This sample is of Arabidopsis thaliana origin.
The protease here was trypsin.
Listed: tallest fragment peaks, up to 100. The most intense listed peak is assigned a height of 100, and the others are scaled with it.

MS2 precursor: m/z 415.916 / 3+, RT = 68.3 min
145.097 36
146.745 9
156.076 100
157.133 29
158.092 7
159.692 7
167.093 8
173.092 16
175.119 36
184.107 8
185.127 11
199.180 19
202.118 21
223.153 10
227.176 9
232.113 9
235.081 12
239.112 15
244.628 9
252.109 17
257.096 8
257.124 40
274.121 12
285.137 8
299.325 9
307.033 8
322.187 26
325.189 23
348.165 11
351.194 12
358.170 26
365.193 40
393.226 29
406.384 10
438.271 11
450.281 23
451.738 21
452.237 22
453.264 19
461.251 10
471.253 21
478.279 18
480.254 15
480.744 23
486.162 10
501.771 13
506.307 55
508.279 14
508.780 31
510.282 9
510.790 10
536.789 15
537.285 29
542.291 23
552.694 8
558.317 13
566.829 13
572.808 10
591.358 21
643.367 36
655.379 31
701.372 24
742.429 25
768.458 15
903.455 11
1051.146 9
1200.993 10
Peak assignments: 156.076 y1 | 257.124 y2 | 358.170 y3 | 471.253 y4 | 542.291 y5 | 655.379 y6 | 768.458 y7 | 453.264 y8^2 | 510.282 y9^2 | 566.829 y10^2 | 227.176 b2 | 478.279 b4 | 591.358 b5 | 239.112 y2-H2O | 501.771 y9-NH3^2 | 558.317 y10-NH3^2 | 461.251 b4-NH3 | 199.180 a2 | 450.281 a4 | 365.193 internal LNH
Peptide matches: {"ILNHLLALTTH": "confident"}
Modifications: none | Calculated mass: 1244.7241 Da | Bond coverage: 10 of 10 | Precursor neutral mass: 1244.726 Da | Termini: one end was not made by the enzyme | Order taken from the database: none